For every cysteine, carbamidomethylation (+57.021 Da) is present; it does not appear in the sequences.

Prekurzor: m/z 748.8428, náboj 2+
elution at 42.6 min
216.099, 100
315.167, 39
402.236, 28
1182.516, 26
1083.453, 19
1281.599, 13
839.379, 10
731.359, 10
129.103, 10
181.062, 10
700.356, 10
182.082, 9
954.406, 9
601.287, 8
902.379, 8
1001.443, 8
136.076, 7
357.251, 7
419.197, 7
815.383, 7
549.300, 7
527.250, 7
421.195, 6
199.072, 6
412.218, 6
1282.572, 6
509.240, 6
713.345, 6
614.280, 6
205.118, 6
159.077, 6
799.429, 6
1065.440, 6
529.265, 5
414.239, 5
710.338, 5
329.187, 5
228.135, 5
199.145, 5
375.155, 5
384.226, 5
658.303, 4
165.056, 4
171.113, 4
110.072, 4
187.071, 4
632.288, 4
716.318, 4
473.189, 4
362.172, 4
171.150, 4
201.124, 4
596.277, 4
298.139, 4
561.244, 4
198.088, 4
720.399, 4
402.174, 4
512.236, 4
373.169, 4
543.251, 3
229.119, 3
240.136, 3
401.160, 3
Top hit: SQVVEDEKVDGEY
Conf.: 99%
Alternative assignments: none
Calculated monoisotopic mass: 1495.6678 Da
Mass error: +2.1 ppm
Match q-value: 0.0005
Protein: Phospholipid-transporting ATPase (atp8b5b, A0A0G2LAJ5)
Residues: 747-759
Species: Danio rerio
Precursor neutral mass: 1495.671 Da
Termini: one end was not made by the enzyme
Order taken from the database: S1-Q2, K8-E12
Peak labels:
- Imm-Y, 136.076
- internal GE-CO, 159.077
- internal VV-CO, 171.150
- y1+, 182.082
- internal GE, 187.071
- b2-H2O+, 198.088
- b2-NH3+, 199.072
- internal VV, 199.145
- internal VE-CO, 201.124
- b2+, 216.099
- internal QV, 228.135
- internal VE, 229.119
- b3-NH3+, 298.139
- b3+, 315.167
- b4+, 414.239
- internal VEDE, 473.189
- y11-H2O++, 632.288
- b6+, 658.303
- y6+, 710.338
- y7+, 839.379
- y8+, 954.406
- y9-H2O+, 1065.440
- y9+, 1083.453
- y10+, 1182.516
- y11+, 1281.599

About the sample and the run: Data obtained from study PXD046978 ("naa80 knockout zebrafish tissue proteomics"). Source organism: Danio rerio. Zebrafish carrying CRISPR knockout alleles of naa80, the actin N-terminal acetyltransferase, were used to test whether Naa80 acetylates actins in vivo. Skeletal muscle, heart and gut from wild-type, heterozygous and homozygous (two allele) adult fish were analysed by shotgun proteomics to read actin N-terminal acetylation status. Experimental condition: material: gut; genotype: wild type. The protease used was trypsin. Recorded with HCD fragmentation (instrument: Orbitrap Exploris 480).